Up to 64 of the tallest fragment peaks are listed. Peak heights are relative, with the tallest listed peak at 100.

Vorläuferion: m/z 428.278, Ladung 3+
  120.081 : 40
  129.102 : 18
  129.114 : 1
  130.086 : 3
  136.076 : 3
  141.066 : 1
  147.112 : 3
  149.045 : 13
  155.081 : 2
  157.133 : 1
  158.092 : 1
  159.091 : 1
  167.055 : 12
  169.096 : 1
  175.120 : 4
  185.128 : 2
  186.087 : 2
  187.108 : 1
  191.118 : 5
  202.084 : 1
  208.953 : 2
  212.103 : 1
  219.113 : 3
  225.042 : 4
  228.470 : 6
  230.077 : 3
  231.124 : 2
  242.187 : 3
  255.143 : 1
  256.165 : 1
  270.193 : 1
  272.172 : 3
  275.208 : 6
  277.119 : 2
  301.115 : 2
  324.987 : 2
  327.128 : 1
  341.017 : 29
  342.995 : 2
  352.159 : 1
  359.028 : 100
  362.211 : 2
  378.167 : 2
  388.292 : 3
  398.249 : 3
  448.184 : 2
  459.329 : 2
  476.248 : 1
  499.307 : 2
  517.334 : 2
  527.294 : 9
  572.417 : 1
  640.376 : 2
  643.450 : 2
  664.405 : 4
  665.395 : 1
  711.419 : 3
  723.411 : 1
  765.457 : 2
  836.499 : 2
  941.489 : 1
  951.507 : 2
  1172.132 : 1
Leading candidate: RLQELALALKK (0.90)
Intensity explained: 19%
Bonds covered: 9 of 10
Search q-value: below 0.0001
Protein: Transmembrane protein 120A (TMEM120A, Q9BXJ8)
Observed mass: 1281.812 Da
Order not fixed by the main ion series: R1-L2
Peak identities: 129.102 is y1-H2O | 129.114 is a1 | 130.086 is y1-NH3 | 147.112 is y1 | 191.118 is b3-NH3²⁺ | 255.143 is b4-H2O²⁺ | 270.193 is b2 | 275.208 is y2 | 388.292 is y3 | 398.249 is b3 | 459.329 is y4 | 527.294 is b4 | 572.417 is y5 | 640.376 is b5 | 643.450 is y6 | 711.419 is b6

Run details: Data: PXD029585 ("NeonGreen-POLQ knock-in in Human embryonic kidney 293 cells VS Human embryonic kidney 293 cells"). The sample was prepared from Homo sapiens. Sample details: strain: HEK-293T; material: nuclear extract; extract: mNeonGreen-Trap immunoprecipitation. The digest was prepared with trypsin. Spectra were recorded on Orbitrap Exploris 480 using HCD fragmentation.